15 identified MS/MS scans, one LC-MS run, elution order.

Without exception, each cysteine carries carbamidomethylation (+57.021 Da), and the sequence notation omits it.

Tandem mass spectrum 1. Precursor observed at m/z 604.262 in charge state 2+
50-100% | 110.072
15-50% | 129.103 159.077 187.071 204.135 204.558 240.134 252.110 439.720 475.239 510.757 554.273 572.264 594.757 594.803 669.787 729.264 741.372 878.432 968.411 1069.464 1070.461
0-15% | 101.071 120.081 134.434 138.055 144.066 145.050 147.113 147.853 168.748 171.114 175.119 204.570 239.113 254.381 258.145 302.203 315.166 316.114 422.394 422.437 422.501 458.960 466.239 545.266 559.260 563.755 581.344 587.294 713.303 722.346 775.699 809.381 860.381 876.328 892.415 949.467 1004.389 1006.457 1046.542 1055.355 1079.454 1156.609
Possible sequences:
1. HNM(ox)SGGEFQGK: secure, 99%
Elemental formula: C49H74N16O18S
Backbone bonds with an ion: 8 of 10
Peak annotations:
m/z 101.071: imm. Q
m/z 110.072: imm. H
m/z 120.081: imm. F
m/z 129.103: y1-H2O
m/z 147.113: y1
m/z 204.135: y2
m/z 252.110: b2
m/z 315.166: y3-NH3
m/z 572.264: precursor-CH4SO^2+
m/z 722.346: y7
m/z 729.264: b7
m/z 809.381: y8
m/z 876.328: b8
m/z 892.415: y9-CH4SO
m/z 1004.389: b9
m/z 1006.457: y10-CH4SO
m/z 1070.461: y10

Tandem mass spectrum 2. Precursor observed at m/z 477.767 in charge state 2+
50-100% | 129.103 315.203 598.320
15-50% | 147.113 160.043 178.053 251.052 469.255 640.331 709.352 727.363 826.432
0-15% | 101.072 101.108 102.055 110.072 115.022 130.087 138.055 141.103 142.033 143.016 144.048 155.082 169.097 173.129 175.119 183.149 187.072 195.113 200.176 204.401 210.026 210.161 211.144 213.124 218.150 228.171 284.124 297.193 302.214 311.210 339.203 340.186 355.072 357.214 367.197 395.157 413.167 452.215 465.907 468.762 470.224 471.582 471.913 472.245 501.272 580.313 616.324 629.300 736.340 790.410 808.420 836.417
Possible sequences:
1. KVEPGEPAK: secure, 99%
Elemental formula: C42H71N11O14
Backbone bonds with an ion: 7 of 8
Peak annotations:
m/z 101.108: a1
m/z 102.055: imm. E
m/z 129.103: y1-H2O
m/z 130.087: y1-NH3
m/z 141.103: int. PA-CO
m/z 147.113: y1
m/z 155.082: int. PG
m/z 169.097: int. PA
m/z 187.072: int. GE
m/z 200.176: a2
m/z 210.161: b2-H2O
m/z 211.144: b2-NH3
m/z 218.150: y2
m/z 228.171: b2
m/z 284.124: int. EPG
m/z 297.193: y3-H2O
m/z 315.203: y3
m/z 339.203: b3-H2O
m/z 340.186: b3-NH3
m/z 357.214: b3
m/z 413.167: int. EPGE
m/z 452.215: int. PGEPA
m/z 468.762: precursor-H2O^2+
m/z 469.255: precursor-NH3^2+
m/z 501.272: y5
m/z 580.313: y6-H2O
m/z 598.320: y6
m/z 640.331: b6
m/z 709.352: y7-H2O
m/z 727.363: y7
m/z 790.410: b8-H2O
m/z 808.420: b8
m/z 826.432: y8

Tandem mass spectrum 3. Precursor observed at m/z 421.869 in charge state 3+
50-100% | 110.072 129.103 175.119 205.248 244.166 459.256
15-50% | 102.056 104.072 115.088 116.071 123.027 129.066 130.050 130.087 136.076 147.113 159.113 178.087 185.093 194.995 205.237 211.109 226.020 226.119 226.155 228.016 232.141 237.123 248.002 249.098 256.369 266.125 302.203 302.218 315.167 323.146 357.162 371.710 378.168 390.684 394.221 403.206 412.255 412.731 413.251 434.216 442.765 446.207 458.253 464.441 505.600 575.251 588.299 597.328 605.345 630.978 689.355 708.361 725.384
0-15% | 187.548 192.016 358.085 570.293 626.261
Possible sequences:
1. KGEMETESQPK: secure, 99%
Elemental formula: C51H86N14O21S
Backbone bonds with an ion: 7 of 10
Peak annotations:
m/z 102.056: imm. E
m/z 129.103: y1-H2O
m/z 130.087: y1-NH3
m/z 147.113: y1
m/z 226.155: y2-H2O
m/z 244.166: y2
m/z 315.167: b3
m/z 446.207: b4
m/z 459.256: y4
m/z 570.293: y5-H2O
m/z 575.251: b5
m/z 588.299: y5
m/z 689.355: y6

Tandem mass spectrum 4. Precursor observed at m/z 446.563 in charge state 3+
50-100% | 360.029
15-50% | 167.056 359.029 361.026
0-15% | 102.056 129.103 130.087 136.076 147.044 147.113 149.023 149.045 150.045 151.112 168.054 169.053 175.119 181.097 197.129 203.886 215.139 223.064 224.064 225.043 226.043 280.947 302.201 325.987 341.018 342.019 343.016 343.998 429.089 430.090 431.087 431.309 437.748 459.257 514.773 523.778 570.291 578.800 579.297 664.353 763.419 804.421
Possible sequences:
1. YQEIEEDRKK: probable, 90%
Elemental formula: C57H92N16O21
Backbone bonds with an ion: 5 of 9
Peak annotations:
m/z 102.056: imm. E
m/z 129.103: y1-H2O
m/z 130.087: y1-NH3
m/z 136.076: imm. Y
m/z 147.113: y1
m/z 431.309: y3
m/z 459.257: y7^2+
m/z 514.773: y8-H2O^2+
m/z 523.778: y8^2+
m/z 578.800: y9-H2O^2+
m/z 579.297: y9-NH3^2+
m/z 804.421: y6

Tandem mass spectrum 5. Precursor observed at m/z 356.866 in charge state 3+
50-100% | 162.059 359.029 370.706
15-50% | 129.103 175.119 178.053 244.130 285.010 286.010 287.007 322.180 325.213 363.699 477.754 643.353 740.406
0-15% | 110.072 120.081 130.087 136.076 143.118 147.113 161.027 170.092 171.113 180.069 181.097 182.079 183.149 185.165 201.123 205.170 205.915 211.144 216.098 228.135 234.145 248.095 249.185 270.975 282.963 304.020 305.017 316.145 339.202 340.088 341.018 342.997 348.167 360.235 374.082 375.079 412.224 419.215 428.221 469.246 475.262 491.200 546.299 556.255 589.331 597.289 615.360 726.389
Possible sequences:
1. LGGTPPADGKR: secure, 99%
Elemental formula: C45H77N15O15
Backbone bonds with an ion: 8 of 10
Peak annotations:
m/z 143.118: a2
m/z 171.113: b2
m/z 175.119: y1
m/z 216.098: int. GGT
m/z 228.135: b3
m/z 322.180: y6^2+
m/z 360.235: y3
m/z 370.706: y7^2+
m/z 412.224: y8-H2O^2+
m/z 469.246: y10-H2O^2+
m/z 475.262: y4
m/z 546.299: y5
m/z 643.353: y6
m/z 740.406: y7

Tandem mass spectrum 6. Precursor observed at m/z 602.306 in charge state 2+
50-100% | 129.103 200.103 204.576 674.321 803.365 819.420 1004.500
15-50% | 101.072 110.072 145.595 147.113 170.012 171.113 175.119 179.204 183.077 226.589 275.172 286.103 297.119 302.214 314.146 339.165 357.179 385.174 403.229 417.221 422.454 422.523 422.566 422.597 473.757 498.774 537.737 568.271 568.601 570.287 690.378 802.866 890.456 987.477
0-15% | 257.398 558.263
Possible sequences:
1. AQNAESSLQQK: secure, 99%
Elemental formula: C48H82N16O20
Backbone bonds with an ion: 7 of 10
Peak annotations:
m/z 101.072: imm. Q
m/z 129.103: y1-H2O
m/z 147.113: y1
m/z 183.077: b2-NH3
m/z 200.103: b2
m/z 275.172: y2
m/z 297.119: b3-NH3
m/z 314.146: b3
m/z 403.229: y3
m/z 690.378: y6
m/z 819.420: y7
m/z 890.456: y8
m/z 987.477: y9-NH3
m/z 1004.500: y9

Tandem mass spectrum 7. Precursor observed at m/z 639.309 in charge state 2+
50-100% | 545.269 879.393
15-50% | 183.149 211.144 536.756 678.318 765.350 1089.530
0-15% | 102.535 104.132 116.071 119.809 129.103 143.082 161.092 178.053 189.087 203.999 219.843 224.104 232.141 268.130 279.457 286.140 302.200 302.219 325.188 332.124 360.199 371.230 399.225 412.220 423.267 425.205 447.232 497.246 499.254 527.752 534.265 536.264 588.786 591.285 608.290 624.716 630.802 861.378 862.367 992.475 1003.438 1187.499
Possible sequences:
1. TSPLNSSGSSQGR: secure, 99%
Elemental formula: C49H84N18O22
Backbone bonds with an ion: 11 of 12
Peak annotations:
m/z 161.092: a2
m/z 183.149: int. PL-CO
m/z 189.087: b2
m/z 211.144: int. PL
m/z 232.141: y2
m/z 268.130: b3-H2O
m/z 286.140: b3
m/z 325.188: int. PLN
m/z 360.199: y3
m/z 371.230: a4
m/z 399.225: b4
m/z 412.220: int. SPLN
m/z 447.232: y4
m/z 499.254: int. PLNSS
m/z 534.265: y5
m/z 536.264: y11-H2O^2+
m/z 536.756: y11-NH3^2+
m/z 545.269: y11^2+
m/z 588.786: y12^2+
m/z 591.285: y6
m/z 630.802: precursor-NH3^2+
m/z 678.318: y7
m/z 765.350: y8
m/z 861.378: y9-H2O
m/z 862.367: y9-NH3
m/z 879.393: y9
m/z 992.475: y10
m/z 1089.530: y11

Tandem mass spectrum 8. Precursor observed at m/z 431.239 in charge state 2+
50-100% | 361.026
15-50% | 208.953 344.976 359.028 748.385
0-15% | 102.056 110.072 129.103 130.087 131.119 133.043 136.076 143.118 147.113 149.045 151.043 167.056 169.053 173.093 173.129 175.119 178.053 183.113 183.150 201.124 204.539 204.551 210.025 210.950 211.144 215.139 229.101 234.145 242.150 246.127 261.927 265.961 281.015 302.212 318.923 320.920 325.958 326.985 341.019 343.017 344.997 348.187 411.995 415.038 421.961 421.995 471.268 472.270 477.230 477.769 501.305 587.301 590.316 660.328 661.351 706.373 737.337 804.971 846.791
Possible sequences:
1. ISALENSK: probable, 90%
Elemental formula: C36H64N10O14
Backbone bonds with an ion: 7 of 7
Peak annotations:
m/z 102.056: imm. E
m/z 129.103: y1-H2O
m/z 130.087: y1-NH3
m/z 147.113: y1
m/z 173.129: a2
m/z 183.113: b2-H2O
m/z 201.124: b2
m/z 234.145: y2
m/z 348.187: y3
m/z 477.230: y4
m/z 590.316: y5
m/z 661.351: y6
m/z 748.385: y7

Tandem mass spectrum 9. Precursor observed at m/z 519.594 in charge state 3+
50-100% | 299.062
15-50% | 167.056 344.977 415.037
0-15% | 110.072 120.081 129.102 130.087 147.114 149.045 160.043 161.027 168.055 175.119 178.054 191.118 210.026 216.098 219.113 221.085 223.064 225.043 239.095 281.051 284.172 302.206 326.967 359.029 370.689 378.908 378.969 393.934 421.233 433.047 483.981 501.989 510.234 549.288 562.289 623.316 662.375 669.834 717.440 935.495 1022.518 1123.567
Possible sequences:
1. AFSQTSCLIQHHK: probable, 90%
Elemental formula: C67H105N21O20S
Backbone bonds with an ion: 9 of 12
Peak annotations:
m/z 110.072: imm. H
m/z 120.081: imm. F
m/z 129.102: y1-H2O
m/z 130.087: y1-NH3
m/z 147.114: y1
m/z 191.118: a2
m/z 219.113: b2
m/z 284.172: y2
m/z 421.233: y3
m/z 549.288: y4
m/z 562.289: y9^2+
m/z 662.375: y5
m/z 669.834: y11^2+
m/z 935.495: y7
m/z 1022.518: y8
m/z 1123.567: y9

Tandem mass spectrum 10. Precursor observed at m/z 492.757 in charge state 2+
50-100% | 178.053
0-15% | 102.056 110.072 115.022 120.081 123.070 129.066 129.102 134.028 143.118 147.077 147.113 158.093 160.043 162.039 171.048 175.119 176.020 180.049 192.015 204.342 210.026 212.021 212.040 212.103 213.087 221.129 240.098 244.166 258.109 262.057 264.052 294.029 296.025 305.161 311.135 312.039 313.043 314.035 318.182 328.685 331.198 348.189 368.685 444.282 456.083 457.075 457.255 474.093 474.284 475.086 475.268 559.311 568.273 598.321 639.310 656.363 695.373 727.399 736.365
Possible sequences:
1. EQAPDISPK: secure, 99%
Elemental formula: C42H69N11O16
Backbone bonds with an ion: 7 of 8
Peak annotations:
m/z 102.056: a1
m/z 129.102: y1-H2O
m/z 147.113: y1
m/z 240.098: b2-H2O
m/z 244.166: y2
m/z 258.109: b2
m/z 311.135: b3-H2O
m/z 328.685: y6^2+
m/z 331.198: y3
m/z 444.282: y4
m/z 559.311: y5
m/z 656.363: y6
m/z 727.399: y7

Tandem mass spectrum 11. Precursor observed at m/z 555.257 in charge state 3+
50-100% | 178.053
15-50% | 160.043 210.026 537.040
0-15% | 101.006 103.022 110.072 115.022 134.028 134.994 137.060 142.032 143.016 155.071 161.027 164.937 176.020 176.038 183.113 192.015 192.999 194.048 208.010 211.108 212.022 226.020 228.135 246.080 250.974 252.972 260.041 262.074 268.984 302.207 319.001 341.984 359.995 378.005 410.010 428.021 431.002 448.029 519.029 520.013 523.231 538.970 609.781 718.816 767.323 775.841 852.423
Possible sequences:
1. INSMGGDHPSFTSGTR: probable, 90%
Elemental formula: C68H106N22O25S
Backbone bonds with an ion: 4 of 15
Peak annotations:
m/z 110.072: imm. H
m/z 211.108: b2-NH3
m/z 228.135: b2
m/z 609.781: y12^2+
m/z 718.816: y14^2+
m/z 767.323: y15-NH3^2+
m/z 775.841: y15^2+
m/z 852.423: y8

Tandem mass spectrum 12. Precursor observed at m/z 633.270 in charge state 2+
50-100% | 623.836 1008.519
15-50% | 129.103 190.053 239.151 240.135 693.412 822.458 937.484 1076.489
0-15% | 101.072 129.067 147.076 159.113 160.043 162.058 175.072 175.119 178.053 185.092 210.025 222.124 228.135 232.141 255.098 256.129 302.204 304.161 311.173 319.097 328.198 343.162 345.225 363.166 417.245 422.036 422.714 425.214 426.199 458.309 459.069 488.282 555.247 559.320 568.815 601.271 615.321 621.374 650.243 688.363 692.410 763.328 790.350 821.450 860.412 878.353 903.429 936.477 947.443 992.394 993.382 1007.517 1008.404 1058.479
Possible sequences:
1. (ac)-M(ox)ESGDEAAIER: secure, 99%
Elemental formula: C49H80N14O23S
Backbone bonds with an ion: 9 of 10
Peak annotations:
m/z 162.058: a1
m/z 175.119: y1
m/z 190.053: b1
m/z 255.098: b2-CH4SO
m/z 304.161: y2
m/z 319.097: b2
m/z 417.245: y3
m/z 488.282: y4
m/z 559.320: y5
m/z 601.271: precursor-CH4SO^2+
m/z 688.363: y6
m/z 860.412: y8
m/z 947.443: y9
m/z 1058.479: y10-H2O
m/z 1076.489: y10

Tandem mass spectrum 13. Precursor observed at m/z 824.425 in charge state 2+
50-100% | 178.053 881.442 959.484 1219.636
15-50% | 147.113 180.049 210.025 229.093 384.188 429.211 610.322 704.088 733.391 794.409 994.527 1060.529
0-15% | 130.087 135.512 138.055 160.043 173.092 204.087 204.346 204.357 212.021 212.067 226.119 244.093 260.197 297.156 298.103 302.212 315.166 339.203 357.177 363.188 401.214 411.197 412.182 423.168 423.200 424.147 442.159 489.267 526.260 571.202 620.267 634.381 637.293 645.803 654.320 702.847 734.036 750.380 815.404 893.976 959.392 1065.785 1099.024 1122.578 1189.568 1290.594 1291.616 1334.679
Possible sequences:
1. LSNNPQLSCSSSLIK: secure, 99%
Elemental formula: C68H118N20O25S
Backbone bonds with an ion: 9 of 14
Peak annotations:
m/z 130.087: y1-NH3
m/z 147.113: y1
m/z 226.119: int. PQ
m/z 229.093: int. NN
m/z 260.197: y2
m/z 297.156: b3-H2O
m/z 315.166: b3
m/z 339.203: int. PQL
m/z 401.214: a4
m/z 411.197: b4-H2O
m/z 412.182: b4-NH3
m/z 429.211: b4
m/z 526.260: b5
m/z 610.322: y11^2+
m/z 634.381: y6
m/z 637.293: b6-NH3
m/z 654.320: b6
m/z 750.380: b7-NH3
m/z 794.409: y7
m/z 881.442: y8
m/z 994.527: y9
m/z 1122.578: y10
m/z 1219.636: y11
Looks chimeric with: EADGSETPEPFAAEAK [z=2] - y5 489.267, y7 733.391, y9 959.484, y10 1060.529, y11 1189.568

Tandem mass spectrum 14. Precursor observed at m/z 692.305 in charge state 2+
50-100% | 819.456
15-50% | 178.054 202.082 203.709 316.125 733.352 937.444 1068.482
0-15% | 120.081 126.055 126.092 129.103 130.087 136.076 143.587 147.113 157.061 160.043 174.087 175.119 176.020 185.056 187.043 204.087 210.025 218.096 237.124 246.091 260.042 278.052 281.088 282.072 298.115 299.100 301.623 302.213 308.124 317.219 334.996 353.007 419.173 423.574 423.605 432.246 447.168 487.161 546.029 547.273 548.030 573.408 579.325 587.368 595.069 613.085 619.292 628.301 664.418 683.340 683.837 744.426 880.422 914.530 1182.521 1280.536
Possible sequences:
1. NSNMGFWDDAVK: secure, 99%
Elemental formula: C60H86N16O20S
Backbone bonds with an ion: 9 of 11
Peak annotations:
m/z 120.081: imm. F
m/z 129.103: y1-H2O
m/z 130.087: y1-NH3
m/z 147.113: y1
m/z 174.087: a2
m/z 185.056: b2-NH3
m/z 202.082: b2
m/z 298.115: b3-H2O
m/z 299.100: b3-NH3
m/z 316.125: b3
m/z 317.219: y3
m/z 419.173: a4
m/z 432.246: y4
m/z 447.168: b4
m/z 487.161: b5-NH3
m/z 547.273: y5
m/z 733.352: y6
m/z 880.422: y7
m/z 937.444: y8
m/z 1068.482: y9
m/z 1182.521: y10

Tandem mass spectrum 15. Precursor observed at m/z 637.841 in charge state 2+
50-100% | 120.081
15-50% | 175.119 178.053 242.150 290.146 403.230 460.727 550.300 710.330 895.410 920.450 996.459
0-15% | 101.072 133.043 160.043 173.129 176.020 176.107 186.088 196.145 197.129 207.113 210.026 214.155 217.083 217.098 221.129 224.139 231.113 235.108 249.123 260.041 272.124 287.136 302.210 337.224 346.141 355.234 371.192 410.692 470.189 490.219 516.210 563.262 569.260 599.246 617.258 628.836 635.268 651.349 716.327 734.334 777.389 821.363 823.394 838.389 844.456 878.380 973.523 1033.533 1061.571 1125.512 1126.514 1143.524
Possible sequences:
1. QLLPGDEFSLR: secure, 99%
Elemental formula: C57H91N15O18
Backbone bonds with an ion: 5 of 10
Peak annotations:
m/z 101.072: a1
m/z 120.081: imm. F
m/z 175.119: y1
m/z 214.155: a2
m/z 224.139: b2-H2O
m/z 242.150: b2
m/z 337.224: b3-H2O
m/z 355.234: b3
m/z 460.727: y8^2+
m/z 628.836: precursor-H2O^2+
m/z 651.349: y5
m/z 823.394: y7
m/z 920.450: y8
m/z 1033.533: y9

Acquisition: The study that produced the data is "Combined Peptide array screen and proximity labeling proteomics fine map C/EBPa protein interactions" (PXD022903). The sample was prepared from Homo sapiens. Conditions of this sample: strain: NB4; material: cells; extract: neutravidin pulldown of biotinylated proteins; method: BioID, label-free DDA, Q Exactive HF-X. The protein sample was treated with trypsin for digestion. Fragmented by HCD.